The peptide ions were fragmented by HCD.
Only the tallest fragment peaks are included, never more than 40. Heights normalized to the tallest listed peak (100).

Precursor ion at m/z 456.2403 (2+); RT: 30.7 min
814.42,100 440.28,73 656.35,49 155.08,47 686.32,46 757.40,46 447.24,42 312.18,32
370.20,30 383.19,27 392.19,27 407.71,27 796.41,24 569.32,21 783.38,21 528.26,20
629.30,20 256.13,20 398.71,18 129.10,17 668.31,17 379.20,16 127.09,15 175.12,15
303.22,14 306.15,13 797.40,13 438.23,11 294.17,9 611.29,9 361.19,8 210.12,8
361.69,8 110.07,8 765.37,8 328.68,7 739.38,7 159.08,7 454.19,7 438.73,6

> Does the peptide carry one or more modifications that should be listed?
No modification to report.

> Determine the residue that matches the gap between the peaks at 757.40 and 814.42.
With a residue mass of 57.02, glycine (G) matches the gap of 57.02.

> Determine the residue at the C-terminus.
Residue: lysine (K).

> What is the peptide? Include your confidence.
PGTSEHRK (99%)

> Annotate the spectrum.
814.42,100[y7] 440.28,73[y3] 656.35,49[y5] 155.08,47[b2] 686.32,46[n/a] 757.40,46[y6] 447.24,42[p-H2O^2+] 312.18,32[n/a]
370.20,30[y6-H2O^2+] 383.19,27[b7^2+] 392.19,27[n/a] 407.71,27[y7^2+] 796.41,24[y7-H2O] 569.32,21[y4] 783.38,21[n/a] 528.26,20[n/a]
629.30,20[n/a] 256.13,20[b3] 398.71,18[y7-H2O^2+] 129.10,17[y1-H2O] 668.31,17[n/a] 379.20,16[y6^2+] 127.09,15[a2] 175.12,15[n/a]
303.22,14[y2] 306.15,13[n/a] 797.40,13[y7-NH3] 438.23,11[n/a] 294.17,9[int. HR] 611.29,9[n/a] 361.19,8[n/a] 210.12,8[n/a]
361.69,8[n/a] 110.07,8[imm H] 765.37,8[b7] 328.68,7[y5^2+] 739.38,7[y6-H2O] 159.08,7[int. GT] 454.19,7[b5-H2O] 438.73,6[n/a]

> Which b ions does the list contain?
b2, b3 and b7.